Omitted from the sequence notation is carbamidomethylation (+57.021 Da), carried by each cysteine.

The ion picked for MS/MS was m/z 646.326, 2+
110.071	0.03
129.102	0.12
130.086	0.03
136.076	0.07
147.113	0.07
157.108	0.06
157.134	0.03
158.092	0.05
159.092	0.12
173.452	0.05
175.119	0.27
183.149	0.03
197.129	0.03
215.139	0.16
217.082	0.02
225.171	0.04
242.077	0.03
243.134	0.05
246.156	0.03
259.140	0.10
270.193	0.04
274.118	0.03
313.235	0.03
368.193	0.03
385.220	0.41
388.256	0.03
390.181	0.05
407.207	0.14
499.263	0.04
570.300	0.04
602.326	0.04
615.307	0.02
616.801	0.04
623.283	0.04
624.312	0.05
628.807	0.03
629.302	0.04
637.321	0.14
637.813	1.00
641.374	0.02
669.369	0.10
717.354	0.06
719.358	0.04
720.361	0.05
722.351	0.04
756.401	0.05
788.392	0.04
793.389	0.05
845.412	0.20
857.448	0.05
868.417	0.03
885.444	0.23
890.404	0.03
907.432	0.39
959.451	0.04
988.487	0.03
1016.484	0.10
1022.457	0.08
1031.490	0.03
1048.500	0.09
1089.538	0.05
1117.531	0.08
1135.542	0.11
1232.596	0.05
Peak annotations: y1-H2O 157.108 | y1-NH3 158.092 | y1 175.119 | int. SE 217.082 | y2-NH3 259.140 | b2 270.193 | b3-NH3 368.193 | b3 385.220 | y3-NH3 390.181 | y3 407.207 | b4 499.263 | b5 570.300 | y5 623.283 | p-H2O(2+) 637.321 | p-NH3(2+) 637.813 | a6 641.374 | b6 669.369 | y6 722.351 | b7 756.401 | y7 793.389 | a8 857.448 | b8-NH3 868.417 | b8 885.444 | y8-NH3 890.404 | y8 907.432 | a9 988.487 | b9 1016.484 | y9 1022.457 | a10 1089.538 | b10 1117.531 | y10 1135.542
Interpretation: RLDNAVSEMTR (99%)
Modified residues: none
Theoretical neutral mass: 1290.6350 Da
Backbone bonds with an ion: 10 of 10
Source protein: Guanylate kinase (gmk, A0AA86ALK0)
Location: 141-151
Protein's organism: Sulfurospirillum multivorans
Residues the ladder does not order: none

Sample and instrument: The study's record names Sulfurospirillum multivorans and Sulfurospirillum cavolei NBRC 109482. Sample conditions: material: cells; extract: crude extract, short SDS gel cleanup. The peptides result from digestion with trypsin. MS2 spectra: HCD, acquired on Orbitrap Fusion.